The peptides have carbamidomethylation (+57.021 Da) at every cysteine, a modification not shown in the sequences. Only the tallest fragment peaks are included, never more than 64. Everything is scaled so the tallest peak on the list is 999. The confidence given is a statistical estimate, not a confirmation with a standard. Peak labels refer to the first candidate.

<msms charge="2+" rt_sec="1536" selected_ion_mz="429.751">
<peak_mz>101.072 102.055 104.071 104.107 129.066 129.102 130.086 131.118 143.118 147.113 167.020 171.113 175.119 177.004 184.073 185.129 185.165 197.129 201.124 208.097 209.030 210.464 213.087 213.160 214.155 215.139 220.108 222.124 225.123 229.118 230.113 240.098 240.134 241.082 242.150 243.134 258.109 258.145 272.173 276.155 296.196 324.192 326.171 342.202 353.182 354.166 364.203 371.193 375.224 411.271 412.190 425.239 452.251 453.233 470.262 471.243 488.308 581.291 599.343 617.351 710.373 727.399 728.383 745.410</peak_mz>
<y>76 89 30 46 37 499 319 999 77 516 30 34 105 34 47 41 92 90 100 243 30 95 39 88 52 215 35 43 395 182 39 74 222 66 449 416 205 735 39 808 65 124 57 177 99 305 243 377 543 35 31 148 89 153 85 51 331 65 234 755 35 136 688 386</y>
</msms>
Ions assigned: 147.113 y1 +K, 276.155 y2 +E, 375.224 y3 +V, 488.308 y4 +L, 617.351 y5 +E, 745.410 y6 +Q, 242.150 b2 +LQ, 371.193 b3 +E, 129.102 y1-H2O, 130.086 y1-NH3, 258.145 y2-H2O, 599.343 y5-H2O, 727.399 y6-H2O, 728.383 y6-NH3, 364.203 y6-H2O^2+, 225.123 b2-NH3, 353.182 b3-H2O, 354.166 b3-NH3, 214.155 a2, 185.165 int. LV-CO, 201.124 int. VE-CO, 213.160 int. LV, 215.139 int. EL-CO, 229.118 int. VE, 230.113 int. QE-CO, 240.098 int. QE-H2O, 243.134 int. EL, 258.109 int. QE, 324.192 int. ELV-H2O, 342.202 int. ELV, 470.262 int. QELV, 471.243 int. ELVE, 101.072 imm(Q), 102.055 imm(E)
Proposed sequence: LQELVEK (confidence 0.99)
Modifications: none | Molecular formula: C38H67N9O13 | Monoisotopic mass: 857.4858 Da | Bonds covered: 6 of 6 | Order not fixed by the main ion series: none

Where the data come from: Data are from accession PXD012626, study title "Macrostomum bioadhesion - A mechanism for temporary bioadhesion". Source species: Macrostomum lignano. Sample details: strain: DV1. The peptides result from digestion with trypsin. The instrument in this experiment was Q Exactive; ions were fragmented by HCD.